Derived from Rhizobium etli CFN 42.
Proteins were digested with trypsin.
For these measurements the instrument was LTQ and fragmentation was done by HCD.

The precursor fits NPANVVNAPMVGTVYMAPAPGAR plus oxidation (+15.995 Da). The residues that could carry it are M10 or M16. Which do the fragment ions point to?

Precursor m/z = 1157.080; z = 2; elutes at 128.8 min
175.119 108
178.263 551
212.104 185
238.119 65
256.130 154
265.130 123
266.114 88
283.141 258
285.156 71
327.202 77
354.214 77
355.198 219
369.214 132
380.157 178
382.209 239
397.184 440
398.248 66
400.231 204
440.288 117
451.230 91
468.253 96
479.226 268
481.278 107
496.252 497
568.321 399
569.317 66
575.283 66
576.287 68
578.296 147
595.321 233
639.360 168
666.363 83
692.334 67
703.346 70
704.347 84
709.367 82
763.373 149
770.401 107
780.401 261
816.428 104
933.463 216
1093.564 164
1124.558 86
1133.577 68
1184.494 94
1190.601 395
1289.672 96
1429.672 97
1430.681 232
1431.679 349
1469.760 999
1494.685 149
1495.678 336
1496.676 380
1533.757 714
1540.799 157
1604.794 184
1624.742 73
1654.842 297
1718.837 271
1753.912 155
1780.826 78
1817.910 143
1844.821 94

Checked against y8 at 770.401, y9 at 933.463 and y12 at 1190.601: M10 fits, no fit for M16. Modified at M10: NPANVVNAPM[Oxidation]VGTVYMAPAPGAR.

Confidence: 99%
Explained peaks: 175.12 [y1], 212.10 [b2], 265.13 [b3-H2O], 266.11 [b3-NH3], 283.14 [b3], 285.16 [internal-ANV], 380.16 [b4-NH3], 382.21 [internal-PANV], 397.18 [b4], 400.23 [y4], 479.23 [b5-NH3], 481.28 [internal-PANVV], 496.25 [b5], 568.32 [y6], 578.30 [b6-NH3], 595.32 [b6], 639.36 [y7], 692.33 [b7-NH3], 709.37 [b7], 763.37 [b8-NH3], 770.40 [y8], 780.40 [b8], 933.46 [y9], 1133.58 [y11], 1190.60 [y12], 1289.67 [y13], 1469.76 [y15-CH4SO], 1533.76 [y15], 1540.80 [y16-CH4SO], 1604.79 [y16], 1654.84 [y17-CH4SO], 1718.84 [y17], 1753.91 [y18-CH4SO], 1817.91 [y18]